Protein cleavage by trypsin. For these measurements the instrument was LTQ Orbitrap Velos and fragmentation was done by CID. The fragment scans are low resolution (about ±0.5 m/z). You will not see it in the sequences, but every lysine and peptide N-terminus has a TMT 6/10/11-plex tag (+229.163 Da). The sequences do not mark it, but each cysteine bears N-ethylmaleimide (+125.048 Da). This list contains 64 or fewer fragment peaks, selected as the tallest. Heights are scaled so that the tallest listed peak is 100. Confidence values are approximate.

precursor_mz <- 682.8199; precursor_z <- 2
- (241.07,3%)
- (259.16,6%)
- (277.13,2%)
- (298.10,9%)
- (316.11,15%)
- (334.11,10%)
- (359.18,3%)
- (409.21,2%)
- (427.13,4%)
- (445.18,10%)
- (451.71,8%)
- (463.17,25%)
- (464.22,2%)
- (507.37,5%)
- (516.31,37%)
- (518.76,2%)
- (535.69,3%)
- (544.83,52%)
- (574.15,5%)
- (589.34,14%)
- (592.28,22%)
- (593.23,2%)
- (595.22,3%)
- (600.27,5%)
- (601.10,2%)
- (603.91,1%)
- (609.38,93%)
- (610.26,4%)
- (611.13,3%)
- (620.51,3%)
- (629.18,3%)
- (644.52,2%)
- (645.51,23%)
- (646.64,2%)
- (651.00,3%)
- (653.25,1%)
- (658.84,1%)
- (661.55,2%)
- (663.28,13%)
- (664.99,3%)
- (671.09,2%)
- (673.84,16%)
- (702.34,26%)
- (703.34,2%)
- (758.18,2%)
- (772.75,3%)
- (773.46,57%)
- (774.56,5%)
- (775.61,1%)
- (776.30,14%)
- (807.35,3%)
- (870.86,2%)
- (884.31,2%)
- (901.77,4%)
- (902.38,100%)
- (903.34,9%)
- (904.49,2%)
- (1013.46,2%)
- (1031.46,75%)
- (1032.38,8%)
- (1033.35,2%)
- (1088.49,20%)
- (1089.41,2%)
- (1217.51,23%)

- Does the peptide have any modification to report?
  Negative.

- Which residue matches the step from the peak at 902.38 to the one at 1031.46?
  The gap equals 129.08 and corresponds to glutamate (E), which has a residue mass of 129.04.

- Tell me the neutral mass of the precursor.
  The neutral mass is 1363.625 Da, from (m/z − 1.00728) × 2.

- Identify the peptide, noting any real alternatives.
  ETELAEEGEE 99%

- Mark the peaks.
  y(2)-H2O = 259.16, y(2) = 277.13, y(3)-H2O = 316.11, y(3) = 334.11, b(1) = 359.18, y(4)-H2O = 445.18, y(4) = 463.17, y(4) isotope = 464.22, y(5)-H2O = 574.15, b(3) = 589.34, y(5) = 592.28, y(5) isotope = 593.23, y(6) = 663.28, precursor-H2O++ = 673.84, b(4) = 702.34, b(4) isotope = 703.34, b(5) = 773.46, b(5) isotope = 774.56, y(7) = 776.30, b(6) = 902.38, b(6) isotope = 903.34, b(7)-H2O = 1013.46, b(7) = 1031.46, b(7) isotope = 1032.38, b(8) = 1088.49, b(8) isotope = 1089.41, b(9) = 1217.51

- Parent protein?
  Band 4.1-like protein 2 (Epb41l2, O70318), residues 979 to 988.

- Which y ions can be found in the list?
  y2, y3, y4, y5, y6 and y7.

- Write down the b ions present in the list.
  b1, b3, b4, b5, b6, b7, b8 and b9.

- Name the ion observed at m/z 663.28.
  m/z 663.28, ion y(6), the last 6 residues (AEEGEE), charge 1+.